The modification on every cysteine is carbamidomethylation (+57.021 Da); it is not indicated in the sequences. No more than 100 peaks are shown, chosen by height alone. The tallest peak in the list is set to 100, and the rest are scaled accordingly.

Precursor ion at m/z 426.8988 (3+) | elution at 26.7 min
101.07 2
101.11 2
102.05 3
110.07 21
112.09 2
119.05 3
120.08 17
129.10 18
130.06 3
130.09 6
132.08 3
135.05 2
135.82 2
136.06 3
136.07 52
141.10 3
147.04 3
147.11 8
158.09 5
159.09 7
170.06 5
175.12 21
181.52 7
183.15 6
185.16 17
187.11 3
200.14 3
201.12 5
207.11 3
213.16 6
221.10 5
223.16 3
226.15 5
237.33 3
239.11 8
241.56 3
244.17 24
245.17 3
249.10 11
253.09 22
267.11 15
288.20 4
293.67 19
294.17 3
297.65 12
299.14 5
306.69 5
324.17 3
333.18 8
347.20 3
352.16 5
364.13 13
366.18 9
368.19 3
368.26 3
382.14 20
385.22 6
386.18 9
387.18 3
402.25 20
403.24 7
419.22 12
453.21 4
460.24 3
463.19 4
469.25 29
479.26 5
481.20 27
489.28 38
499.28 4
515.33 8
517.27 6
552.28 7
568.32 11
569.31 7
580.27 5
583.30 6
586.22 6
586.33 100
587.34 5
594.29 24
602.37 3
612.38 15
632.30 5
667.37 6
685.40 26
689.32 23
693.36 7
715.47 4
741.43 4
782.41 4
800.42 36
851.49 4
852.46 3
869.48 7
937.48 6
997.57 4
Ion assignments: 175.12: y1, 288.20: y2, 402.25: y3, 489.28: y4, 586.33: y5, 293.67: y5^2, 685.40: y6, 800.42: y7, 937.48: y8, 469.25: y8^2, 583.30: y10^2, 213.16: b2, 479.26: b4, 594.29: b5, 297.65: b5^2, 158.09: y1-NH3, 385.22: y3-NH3, 568.32: y5-H2O, 569.31: y5-NH3, 782.41: y7-H2O, 460.24: y8-H2O^2, 185.16: a2, 239.11: internal EH-CO, 249.10: internal EH-H2O, 253.09: internal HD, 267.11: internal EH, 299.14: internal PSN, 364.13: internal EHD-H2O, 366.18: internal VEH, 382.14: internal EHD, 481.20: internal VEHD, 102.05: imm. E, 110.07: imm. H, 112.09: imm. R-NH3, 587.34: y5+i
Suggested sequence: IVEHDVPSNLR
Chance of being right: 99%
Chemical formula: C55H91N17O18 | Bond coverage: 10 of 10 | Source protein: Heat shock protein 101, putative (TGME49_257990, S8GLC5) | Position in protein: 222-232 | Species: Toxoplasma gondii | Neutral mass: 1277.675 Da

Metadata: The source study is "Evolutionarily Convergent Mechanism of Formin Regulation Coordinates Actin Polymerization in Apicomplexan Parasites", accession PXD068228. The sample originates from Toxoplasma gondii ME49. Recorded for this sample: strain: ME49; extract: in-gel tryptic digest. Peptides were generated by digestion with trypsin. Which instrument? Orbitrap Eclipse.